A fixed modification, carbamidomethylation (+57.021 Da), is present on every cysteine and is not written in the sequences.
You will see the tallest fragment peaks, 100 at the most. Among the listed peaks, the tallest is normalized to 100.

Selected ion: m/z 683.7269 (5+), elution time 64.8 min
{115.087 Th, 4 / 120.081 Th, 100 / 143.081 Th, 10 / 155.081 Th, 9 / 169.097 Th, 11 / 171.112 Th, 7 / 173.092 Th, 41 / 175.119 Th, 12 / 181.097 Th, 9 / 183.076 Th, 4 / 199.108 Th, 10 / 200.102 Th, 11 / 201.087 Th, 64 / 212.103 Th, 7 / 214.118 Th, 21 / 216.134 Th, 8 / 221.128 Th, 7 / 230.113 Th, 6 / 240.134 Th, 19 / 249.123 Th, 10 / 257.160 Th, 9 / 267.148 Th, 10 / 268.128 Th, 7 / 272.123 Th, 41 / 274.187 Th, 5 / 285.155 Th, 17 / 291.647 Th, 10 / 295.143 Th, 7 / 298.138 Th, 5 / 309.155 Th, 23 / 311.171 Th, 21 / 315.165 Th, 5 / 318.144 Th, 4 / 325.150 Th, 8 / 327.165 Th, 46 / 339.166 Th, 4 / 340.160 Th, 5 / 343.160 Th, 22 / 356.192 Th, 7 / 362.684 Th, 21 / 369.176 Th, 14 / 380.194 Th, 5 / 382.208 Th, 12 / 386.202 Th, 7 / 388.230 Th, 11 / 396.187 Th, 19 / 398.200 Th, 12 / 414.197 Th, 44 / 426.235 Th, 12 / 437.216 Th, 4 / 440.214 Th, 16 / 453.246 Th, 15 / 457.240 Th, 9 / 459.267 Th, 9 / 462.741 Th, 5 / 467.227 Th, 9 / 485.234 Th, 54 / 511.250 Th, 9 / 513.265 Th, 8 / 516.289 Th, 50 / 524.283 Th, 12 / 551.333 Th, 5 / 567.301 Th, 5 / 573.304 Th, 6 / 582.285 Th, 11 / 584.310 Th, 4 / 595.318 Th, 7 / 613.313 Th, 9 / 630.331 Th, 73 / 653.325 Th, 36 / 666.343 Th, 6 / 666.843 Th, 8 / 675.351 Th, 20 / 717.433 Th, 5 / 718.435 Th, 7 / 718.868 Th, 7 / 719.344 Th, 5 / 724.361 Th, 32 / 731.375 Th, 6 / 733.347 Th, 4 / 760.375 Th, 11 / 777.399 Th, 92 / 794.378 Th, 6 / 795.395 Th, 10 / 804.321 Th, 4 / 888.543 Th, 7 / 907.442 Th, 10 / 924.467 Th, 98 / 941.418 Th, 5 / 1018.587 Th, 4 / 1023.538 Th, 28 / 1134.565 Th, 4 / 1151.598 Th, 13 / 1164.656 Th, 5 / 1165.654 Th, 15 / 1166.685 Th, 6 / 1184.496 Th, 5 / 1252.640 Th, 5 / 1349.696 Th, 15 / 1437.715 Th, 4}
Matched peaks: y1+ +R = 175.12, y2+ +V = 274.19, y3+ +N = 388.23, y4+ +A = 459.27, y5+ +G = 516.29, y6+ +N = 630.33, y7+ +F = 777.40, y8+ +F = 924.47, y8++ = 462.74, y9+ +V = 1023.54, y10+ +Q = 1151.60, y11+ +T = 1252.64, y12+ +P = 1349.70, y12++ = 675.35, y13++ +S = 718.87, b2+ +AE = 201.09, b3+ +A = 272.12, b4+ +A = 343.16, b5+ +A = 414.20, b6+ +A = 485.23, b7+ +P = 582.29, b8+ +A = 653.33, b9+ +A = 724.36, b10+ +A = 795.40, y2-NH3+ = 257.16, y7-NH3+ = 760.38, y8-NH3+ = 907.44, y10-NH3+ = 1134.57, y12-H2O++ = 666.34, y12-NH3++ = 666.84, b2-H2O+ = 183.08, b4-H2O+ = 325.15, b5-H2O+ = 396.19, b6-H2O+ = 467.23, a2+ = 173.09, a4+ = 315.17, a5+ = 386.20, a6+ = 457.24, internal AA-CO = 115.09, internal AA = 143.08, internal GP = 155.08, internal AP = 169.10, internal PT-CO = 171.11, internal PT-H2O = 181.10, internal PT = 199.11, internal PN = 212.10, internal NV = 214.12, internal FT-CO = 221.13, internal TQ = 230.11, internal AAP = 240.13, internal FT = 249.12, internal FF-CO = 267.15, internal ANV = 285.16, internal FF = 295.14, internal PTQ-H2O = 309.16, internal AAAP = 311.17, internal PTQ = 327.17, internal PNQ = 340.16, internal PAAAS = 398.20, internal PTQV = 426.24, internal PTQVF = 573.30, imm F = 120.08
Peptide matches:
#1 AEAAAAPAAASGPNQM[Oxidation]SFTFASPTQVFFNGANVR | very high, 99%
Mods: oxidation on M16; Chemical formula: C150H224N42O48S; Calculated monoisotopic mass: 3413.6099 Da; Mass error: -3.4 ppm; Matched intensity: 82%; Cleavages seen: 22 of 33; Protein match: ATP synthase F(1) complex subunit delta, mitochondrial (ATP5F1D, P30049); Residues: 23-56; Taxon: Homo sapiens; Observed mass: 3413.598 Da

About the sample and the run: Organism(s): Homo sapiens. Fragmentation = HCD.